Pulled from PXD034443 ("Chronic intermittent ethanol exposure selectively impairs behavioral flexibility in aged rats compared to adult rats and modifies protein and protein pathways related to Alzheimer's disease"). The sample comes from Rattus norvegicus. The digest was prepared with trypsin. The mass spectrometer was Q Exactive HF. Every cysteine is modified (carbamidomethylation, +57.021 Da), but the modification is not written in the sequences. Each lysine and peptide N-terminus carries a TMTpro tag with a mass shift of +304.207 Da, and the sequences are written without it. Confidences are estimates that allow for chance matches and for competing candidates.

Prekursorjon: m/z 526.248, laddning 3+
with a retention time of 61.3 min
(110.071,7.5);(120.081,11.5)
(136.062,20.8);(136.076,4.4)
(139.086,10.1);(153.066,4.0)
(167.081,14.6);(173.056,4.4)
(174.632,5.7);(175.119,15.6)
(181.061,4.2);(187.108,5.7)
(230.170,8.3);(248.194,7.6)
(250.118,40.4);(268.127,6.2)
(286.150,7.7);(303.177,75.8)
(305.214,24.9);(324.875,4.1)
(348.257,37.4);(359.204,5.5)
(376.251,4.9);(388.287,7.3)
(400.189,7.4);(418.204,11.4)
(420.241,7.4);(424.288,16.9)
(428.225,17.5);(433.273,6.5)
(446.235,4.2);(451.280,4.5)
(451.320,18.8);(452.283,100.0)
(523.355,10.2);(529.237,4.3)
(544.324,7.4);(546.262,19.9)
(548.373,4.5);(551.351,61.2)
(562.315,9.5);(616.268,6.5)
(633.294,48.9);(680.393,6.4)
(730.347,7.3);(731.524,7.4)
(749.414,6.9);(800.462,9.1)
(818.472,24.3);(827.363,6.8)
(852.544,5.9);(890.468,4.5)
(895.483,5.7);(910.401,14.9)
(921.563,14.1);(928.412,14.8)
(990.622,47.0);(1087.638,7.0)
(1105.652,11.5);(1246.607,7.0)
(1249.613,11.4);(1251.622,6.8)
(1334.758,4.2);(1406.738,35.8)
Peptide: FVES(ph)PSQDQR (99%)
Mods: phosphorylation on S4
Calculated mass: 1575.7255 Da
Explained intensity: 47%
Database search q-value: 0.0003
Observed mass: 1575.722 Da
Order not shown by the fragments: none
Annotated peaks: 120.081 -> F immonium | 175.119 -> y(1)+ | 286.150 -> y(2)-NH3+ | 303.177 -> y(2)+ | 305.214 -> cleaved tag | 418.204 -> y(3)+ | 424.288 -> a(1)+ | 452.283 -> b(1)+ | 523.355 -> a(2)+ | 529.237 -> y(4)-NH3+ | 546.262 -> y(4)+ | 551.351 -> b(2)+ | 616.268 -> y(5)-NH3+ | 633.294 -> y(5)+ | 680.393 -> b(3)+ | 730.347 -> y(6)+ | 749.414 -> b(4)-H3PO4+ | 928.412 -> y(8)-H3PO4+